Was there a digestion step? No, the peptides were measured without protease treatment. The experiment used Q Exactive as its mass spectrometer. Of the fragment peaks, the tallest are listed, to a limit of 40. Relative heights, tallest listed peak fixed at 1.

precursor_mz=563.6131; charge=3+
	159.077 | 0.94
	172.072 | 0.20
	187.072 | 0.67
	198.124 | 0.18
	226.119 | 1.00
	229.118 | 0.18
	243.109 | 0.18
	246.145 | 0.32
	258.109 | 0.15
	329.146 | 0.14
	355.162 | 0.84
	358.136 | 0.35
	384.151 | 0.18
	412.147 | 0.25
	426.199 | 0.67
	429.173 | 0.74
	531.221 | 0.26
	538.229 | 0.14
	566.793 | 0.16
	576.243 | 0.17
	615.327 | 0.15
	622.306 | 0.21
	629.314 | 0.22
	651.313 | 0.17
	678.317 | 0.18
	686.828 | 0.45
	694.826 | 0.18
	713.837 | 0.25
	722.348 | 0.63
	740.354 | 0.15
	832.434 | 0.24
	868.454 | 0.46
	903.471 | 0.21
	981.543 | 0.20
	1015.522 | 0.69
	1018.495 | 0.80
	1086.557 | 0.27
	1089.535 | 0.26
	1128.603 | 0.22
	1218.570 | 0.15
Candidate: DAGNAFKKADPQEAIN
Reliability: firm
Molecular formula: C72H113N21O26
Calculated mass: 1687.8166 Da
Precursor error: +0.5 ppm
Share of listed intensity explained: 72%
Source protein: Alpha-soluble NSF attachment protein (Napa, Q9DB05)
Residues: 87-102
Organism: Mus musculus
Observed mass: 1687.817 Da
What each peak is: 159.077: a(2)+ | 172.072: internal GN | 187.072: b(2)+ | 198.124: internal PQ-CO | 226.119: internal PQ | 229.118: y(2)-NH3+ | 243.109: internal AGN | 246.145: y(2)+ | 258.109: internal QE | 329.146: internal QEA | 355.162: internal PQE | 358.136: b(4)+ | 412.147: b(5)-NH3+ | 426.199: internal PQEA | 429.173: b(5)+ | 576.243: b(6)+ | 622.306: b(12)++ | 678.317: b(13)-NH3++ | 686.828: b(13)++ | 713.837: b(14)-NH3++ | 722.348: b(14)++ | 832.434: b(8)+ | 903.471: b(9)+ | 1018.495: b(10)+